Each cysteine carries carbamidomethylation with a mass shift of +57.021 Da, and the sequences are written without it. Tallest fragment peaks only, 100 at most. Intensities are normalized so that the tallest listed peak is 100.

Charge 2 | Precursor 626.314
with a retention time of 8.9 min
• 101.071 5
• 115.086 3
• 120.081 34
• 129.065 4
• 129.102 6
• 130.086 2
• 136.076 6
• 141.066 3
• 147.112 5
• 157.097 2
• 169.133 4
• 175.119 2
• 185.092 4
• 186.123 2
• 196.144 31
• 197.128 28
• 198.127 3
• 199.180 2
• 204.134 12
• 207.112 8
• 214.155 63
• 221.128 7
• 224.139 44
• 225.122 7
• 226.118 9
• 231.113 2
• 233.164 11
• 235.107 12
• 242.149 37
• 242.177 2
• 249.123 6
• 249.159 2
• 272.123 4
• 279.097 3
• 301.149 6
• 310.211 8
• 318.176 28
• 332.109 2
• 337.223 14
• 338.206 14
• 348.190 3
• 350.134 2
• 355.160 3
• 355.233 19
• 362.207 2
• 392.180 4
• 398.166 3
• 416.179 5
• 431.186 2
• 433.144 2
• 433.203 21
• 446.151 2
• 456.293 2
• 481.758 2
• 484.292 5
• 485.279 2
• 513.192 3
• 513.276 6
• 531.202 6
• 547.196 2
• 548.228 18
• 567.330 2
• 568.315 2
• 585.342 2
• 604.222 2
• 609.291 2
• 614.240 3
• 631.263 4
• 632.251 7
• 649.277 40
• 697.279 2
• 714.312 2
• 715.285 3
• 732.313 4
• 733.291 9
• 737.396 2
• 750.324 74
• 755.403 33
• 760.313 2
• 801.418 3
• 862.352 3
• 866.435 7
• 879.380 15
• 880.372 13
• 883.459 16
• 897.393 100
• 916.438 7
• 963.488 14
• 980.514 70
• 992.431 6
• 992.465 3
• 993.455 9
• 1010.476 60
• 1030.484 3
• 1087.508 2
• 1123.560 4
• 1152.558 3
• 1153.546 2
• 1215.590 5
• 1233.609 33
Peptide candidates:
1) QLIFTSEDNGK [toss-up]
2) QLIFSTEDNGK [long shot]
The peaks leave doubt about the order of one residue pair.
Fragment annotation (top candidate): 147.112 y1; 204.134 y2; 318.176 y3; 433.203 y4; 649.277 y6; 750.324 y7; 897.393 y8; 1010.476 y9; 1123.560 y10; 242.149 b2; 355.233 b3; 129.102 y1-H2O; 130.086 y1-NH3; 186.123 y2-H2O; 301.149 y3-NH3; 416.179 y4-NH3; 631.263 y6-H2O; 632.251 y6-NH3; 732.313 y7-H2O; 879.380 y8-H2O; 880.372 y8-NH3; 992.465 y9-H2O; 993.455 y9-NH3; 224.139 b2-H2O; 225.122 b2-NH3; 337.223 b3-H2O; 338.206 b3-NH3; 484.292 b4-H2O; 485.279 b4-NH3; 585.342 b5-H2O; 801.418 b7-H2O; 916.438 b8-H2O; 1030.484 b9-H2O; 1087.508 b10-H2O; 101.071 a1; 214.155 a2; 221.128 internal FT-CO; 231.113 internal FT-H2O; 249.123 internal FT; 332.109 internal SED; 362.207 internal IFT; 446.151 internal SEDN; 120.081 F immonium

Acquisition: Proteins were digested with trypsin. For these measurements the instrument was Orbitrap Fusion Lumos.